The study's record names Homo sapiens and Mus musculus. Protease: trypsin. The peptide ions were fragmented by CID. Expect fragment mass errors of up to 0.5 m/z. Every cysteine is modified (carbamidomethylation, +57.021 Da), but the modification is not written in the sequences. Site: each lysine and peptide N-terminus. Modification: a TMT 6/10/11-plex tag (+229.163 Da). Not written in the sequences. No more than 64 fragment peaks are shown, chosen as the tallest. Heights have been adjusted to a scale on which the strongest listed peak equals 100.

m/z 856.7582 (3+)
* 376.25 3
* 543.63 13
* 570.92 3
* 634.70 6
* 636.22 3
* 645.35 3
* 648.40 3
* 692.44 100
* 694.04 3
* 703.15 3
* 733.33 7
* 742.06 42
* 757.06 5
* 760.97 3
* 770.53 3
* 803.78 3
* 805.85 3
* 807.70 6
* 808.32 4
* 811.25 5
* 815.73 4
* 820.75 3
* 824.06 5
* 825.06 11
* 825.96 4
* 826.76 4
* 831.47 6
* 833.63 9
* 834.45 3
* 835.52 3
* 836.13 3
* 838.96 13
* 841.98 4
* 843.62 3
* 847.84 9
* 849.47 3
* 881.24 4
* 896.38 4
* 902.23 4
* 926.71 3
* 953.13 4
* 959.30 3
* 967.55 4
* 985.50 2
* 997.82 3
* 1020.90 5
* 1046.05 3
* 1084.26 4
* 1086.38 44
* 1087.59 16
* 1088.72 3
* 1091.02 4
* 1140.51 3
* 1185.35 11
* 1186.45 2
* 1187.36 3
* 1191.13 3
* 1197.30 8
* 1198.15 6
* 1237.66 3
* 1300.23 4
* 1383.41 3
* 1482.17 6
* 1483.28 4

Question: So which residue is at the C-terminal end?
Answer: It is arginine (R).

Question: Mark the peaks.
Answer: y5 at 703.15 | y7 +AQ at 902.23 | y9 +PS at 1086.38 | y9++ at 543.63 | y10 +V at 1185.35 | b3 +RVY at 648.40 | b7 at 1140.51 | b9 +QD at 1383.41 | b9++ at 692.44 | b10++ +V at 742.06 | b12++ +PS at 833.63 | b18++ at 1197.30 | b12-H2O++ at 825.06 | y10 iso1 at 1186.45

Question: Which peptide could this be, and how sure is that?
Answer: {"RVYNFCAQDVPSAQQWVDR": "firm, 99%"}

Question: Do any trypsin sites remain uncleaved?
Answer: The enzyme failed to cut after R1, giving a count of 1.

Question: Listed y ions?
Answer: y5, y7, y9 and y10.

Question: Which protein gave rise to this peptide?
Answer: Myotubularin-related protein 5 (SBF1, O95248, Homo sapiens), residues 1842 to 1860; number of other genes with the same peptide: 1.